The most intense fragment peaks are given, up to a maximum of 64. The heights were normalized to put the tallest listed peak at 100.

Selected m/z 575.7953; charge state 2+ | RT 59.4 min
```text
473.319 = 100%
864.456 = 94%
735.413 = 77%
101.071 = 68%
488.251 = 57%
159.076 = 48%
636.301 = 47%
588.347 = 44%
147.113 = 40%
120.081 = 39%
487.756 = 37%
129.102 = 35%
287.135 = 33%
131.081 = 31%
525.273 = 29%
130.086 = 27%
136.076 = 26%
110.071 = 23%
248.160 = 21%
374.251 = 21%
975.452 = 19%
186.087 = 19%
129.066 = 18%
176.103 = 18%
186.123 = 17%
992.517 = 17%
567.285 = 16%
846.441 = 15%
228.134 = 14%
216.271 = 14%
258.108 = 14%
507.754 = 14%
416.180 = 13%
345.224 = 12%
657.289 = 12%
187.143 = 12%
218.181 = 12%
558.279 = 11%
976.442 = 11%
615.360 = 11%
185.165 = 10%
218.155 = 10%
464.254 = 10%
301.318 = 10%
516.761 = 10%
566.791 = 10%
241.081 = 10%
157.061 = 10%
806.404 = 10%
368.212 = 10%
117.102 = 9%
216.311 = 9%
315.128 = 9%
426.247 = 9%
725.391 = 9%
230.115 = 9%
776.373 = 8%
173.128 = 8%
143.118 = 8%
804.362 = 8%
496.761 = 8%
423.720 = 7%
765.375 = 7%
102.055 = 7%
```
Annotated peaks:
ion	m/z
immonium Q	101.071
immonium E	102.055
immonium F	120.081
y1-H2O	129.102
y1-NH3	130.086
a2	131.081
y1	147.113
b2	159.076
int GQ	186.087
int QE-CO	230.115
int QE	258.108
b3	287.135
int GQE	315.128
y6^2+	368.212
y3	374.251
b4	416.180
y4	473.319
y8-H2O^2+	487.756
y8-NH3^2+	488.251
y8^2+	496.761
y9-NH3^2+	516.761
y9^2+	525.273
precursor-H2O^2+	566.791
precursor-NH3^2+	567.285
y5	588.347
y6	735.413
y7-H2O	846.441
y7	864.456
y8	992.517
Match: TGQEFDVRAK
Confidence: 0.99
Molecular formula: C49H79N15O17 | Intensity explained: 67% | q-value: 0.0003 | Source protein: Glycerol-3-phosphate dehydrogenase, mitochondrial (Gpd2, Q64521) | Location: 275-284 | Neutral mass: 1149.576 Da | Order not shown by the fragments: R8-A9

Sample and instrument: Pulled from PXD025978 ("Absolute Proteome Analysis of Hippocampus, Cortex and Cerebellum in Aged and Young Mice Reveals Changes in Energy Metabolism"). The specimen is from Mus musculus. Sample conditions: strain: C57BL/10J; extract: SDS lysate, MED FASP LysC and trypsin digest. Proteins were digested with trypsin. Data were collected with HCD fragmentation on Q Exactive HF.